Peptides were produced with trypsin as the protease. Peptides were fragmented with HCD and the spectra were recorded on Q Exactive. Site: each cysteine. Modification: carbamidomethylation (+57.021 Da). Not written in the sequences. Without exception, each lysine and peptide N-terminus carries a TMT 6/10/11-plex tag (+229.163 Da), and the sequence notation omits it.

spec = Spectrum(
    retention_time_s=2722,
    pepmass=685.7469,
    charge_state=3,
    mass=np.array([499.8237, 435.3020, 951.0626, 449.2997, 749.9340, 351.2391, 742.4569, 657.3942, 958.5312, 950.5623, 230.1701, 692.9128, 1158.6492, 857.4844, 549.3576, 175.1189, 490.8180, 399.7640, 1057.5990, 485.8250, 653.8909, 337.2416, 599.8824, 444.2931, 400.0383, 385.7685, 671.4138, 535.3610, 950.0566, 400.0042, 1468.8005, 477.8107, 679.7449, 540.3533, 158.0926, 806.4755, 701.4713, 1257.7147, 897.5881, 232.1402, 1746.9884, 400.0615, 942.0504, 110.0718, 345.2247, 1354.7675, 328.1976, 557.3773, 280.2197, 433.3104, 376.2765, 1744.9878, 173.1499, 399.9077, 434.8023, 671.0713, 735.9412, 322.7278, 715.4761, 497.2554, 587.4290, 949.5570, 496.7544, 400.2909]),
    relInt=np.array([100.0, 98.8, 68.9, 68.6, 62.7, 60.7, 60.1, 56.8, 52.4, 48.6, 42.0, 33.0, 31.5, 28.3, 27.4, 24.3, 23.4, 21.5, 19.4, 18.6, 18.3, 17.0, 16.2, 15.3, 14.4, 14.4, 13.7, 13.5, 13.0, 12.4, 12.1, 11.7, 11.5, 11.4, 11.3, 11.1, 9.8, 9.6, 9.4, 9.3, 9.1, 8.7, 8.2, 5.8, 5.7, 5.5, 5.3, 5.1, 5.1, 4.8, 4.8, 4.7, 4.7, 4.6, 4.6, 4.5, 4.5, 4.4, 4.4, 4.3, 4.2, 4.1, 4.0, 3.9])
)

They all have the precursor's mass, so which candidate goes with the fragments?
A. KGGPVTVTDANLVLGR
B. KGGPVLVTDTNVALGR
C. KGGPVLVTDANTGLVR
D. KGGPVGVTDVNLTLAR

A, peptide KGGPVTVTDANLVLGR.

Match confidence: very strong
Labelled peaks:
158.0926: y1-NH3
175.1189: y1
230.1701: tag ion
232.1402: y2
322.7278: b2++
328.1976: y3-NH3
345.2247: y3
351.2391: b3++
399.7640: b4++
444.2931: y4
449.2997: b5++
490.8180: b6-H2O++
499.8237: b6++
540.3533: y5-NH3
549.3576: b7++
557.3773: y5
587.4290: b1
599.8824: b8++
657.3942: b9++
671.4138: y6
679.7449: prec-H2O+++
692.9128: b10++
701.4713: b3
742.4569: y7
749.9340: b11++
806.4755: b12++
857.4844: y8
897.5881: b5
958.5312: y9
1057.5990: y10
1158.6492: y11
1257.7147: y12
1354.7675: y13
1468.8005: y15